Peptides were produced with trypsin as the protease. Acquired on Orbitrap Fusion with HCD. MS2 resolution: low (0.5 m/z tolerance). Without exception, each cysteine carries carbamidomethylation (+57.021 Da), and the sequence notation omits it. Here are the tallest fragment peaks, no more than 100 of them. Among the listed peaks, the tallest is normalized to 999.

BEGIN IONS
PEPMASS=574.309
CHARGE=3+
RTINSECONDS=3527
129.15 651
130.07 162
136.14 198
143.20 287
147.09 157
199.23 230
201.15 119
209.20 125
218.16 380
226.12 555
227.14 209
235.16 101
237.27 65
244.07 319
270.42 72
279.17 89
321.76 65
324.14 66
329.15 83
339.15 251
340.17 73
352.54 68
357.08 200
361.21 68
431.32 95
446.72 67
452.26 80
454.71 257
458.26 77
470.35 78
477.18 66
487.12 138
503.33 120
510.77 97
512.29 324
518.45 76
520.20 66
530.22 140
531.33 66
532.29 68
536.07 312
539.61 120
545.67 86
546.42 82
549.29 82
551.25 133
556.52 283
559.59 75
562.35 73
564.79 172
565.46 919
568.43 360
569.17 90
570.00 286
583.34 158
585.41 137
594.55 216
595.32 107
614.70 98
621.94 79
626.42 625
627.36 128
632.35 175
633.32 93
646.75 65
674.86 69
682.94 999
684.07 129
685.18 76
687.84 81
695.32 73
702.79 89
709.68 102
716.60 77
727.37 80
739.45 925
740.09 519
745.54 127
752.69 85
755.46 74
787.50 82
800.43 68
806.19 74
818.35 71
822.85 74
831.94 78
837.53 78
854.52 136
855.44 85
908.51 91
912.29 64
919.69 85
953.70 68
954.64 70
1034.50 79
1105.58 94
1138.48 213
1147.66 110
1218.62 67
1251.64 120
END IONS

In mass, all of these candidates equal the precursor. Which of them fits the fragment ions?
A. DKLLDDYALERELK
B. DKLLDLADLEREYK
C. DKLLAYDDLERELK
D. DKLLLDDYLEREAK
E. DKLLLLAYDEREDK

D: DKLLLDDYLEREAK. Looking at matched b and y ions, we get 14 for A, 16 for B, 13 for C, 24 for D and 15 for E.

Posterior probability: 0.99
Annotation: {"y1 +K": 147.09, "y2 +A": 218.16, "y4 +RE": 503.33, "y5 +E": 632.35, "y6 +L": 745.54, "y7 +Y": 908.51, "y7^2+": 454.71, "y8^2+ +D": 512.29, "y9 +D": 1138.48, "y9^2+": 570.00, "y10 +L": 1251.64, "y10^2+": 626.42, "y11^2+ +L": 682.94, "y12^2+ +L": 739.45, "y13^3+ +K": 536.07, "b2 +DK": 244.07, "b3 +L": 357.08, "b4 +L": 470.35, "b5 +L": 583.34, "b9^2+": 545.67, "b10 +E": 1218.62, "b11^2+ +R": 687.84, "b12^2+ +E": 752.69, "y1-H2O": 129.15, "y2-NH3": 201.15, "y6-H2O": 727.37, "b2-H2O": 226.12, "b3-H2O": 339.15, "b4-H2O": 452.26, "b5-H2O": 565.46, "a3 or y3-H2O": 329.15, "prec-H2O^3+": 568.43, "Imm-Y": 136.14, "y5 isotope": 633.32}